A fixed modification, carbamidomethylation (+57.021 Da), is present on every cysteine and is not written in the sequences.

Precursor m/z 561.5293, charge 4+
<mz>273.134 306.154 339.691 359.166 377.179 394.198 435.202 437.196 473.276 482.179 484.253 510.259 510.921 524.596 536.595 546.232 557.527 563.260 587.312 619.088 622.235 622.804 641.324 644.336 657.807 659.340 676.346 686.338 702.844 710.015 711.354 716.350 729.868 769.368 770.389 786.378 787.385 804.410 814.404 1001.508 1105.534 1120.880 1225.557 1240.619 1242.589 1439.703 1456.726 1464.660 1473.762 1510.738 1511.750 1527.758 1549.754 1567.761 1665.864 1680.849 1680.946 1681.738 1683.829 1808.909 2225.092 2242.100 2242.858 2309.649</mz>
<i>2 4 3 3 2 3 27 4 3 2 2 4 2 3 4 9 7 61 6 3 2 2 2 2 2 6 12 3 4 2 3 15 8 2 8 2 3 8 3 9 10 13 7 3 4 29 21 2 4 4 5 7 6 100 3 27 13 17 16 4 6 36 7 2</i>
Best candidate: KTLEDEAK(+86.04)THEAQIQEMR
Certainty: 0.90
Alternatives: n/a
Modified residues: hydroxyisobutyrylation on K8; Molecular formula: C93H155N27O35S; Theoretical neutral mass: 2242.0900 Da; Backbone bonds with an ion: 8 of 17; Precursor neutral mass: 2242.088 Da
Labelled peaks: 1567.761 (b13), 563.260 (y4), 1439.703 (b12), 435.202 (y3), 1680.849 (b14), 1456.726 (y11), 716.350 (b6), 676.346 (y5), 1001.508 (b8), 546.232 (y4-NH3), 804.410 (y6), 1527.758 (y12), 1225.557 (y10-NH3), 587.312 (b5), 1549.754 (b13-H2O), 1511.750 (y12-NH3 isotope), 1510.738 (y12-NH3), 1242.589 (y10), 1808.909 (b15), 711.354 (b12-H2O²⁺), 787.385 (b7), 394.198 (b7²⁺), 769.368 (b7-H2O)

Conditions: The sample analysed here came from Mus musculus. Conditions of this sample: material: kidney. The proteins were cleaved with trypsin. Instrument: timsTOF Pro. Fragment peaks have been charge-reduced to 1+ wherever their charge could be determined.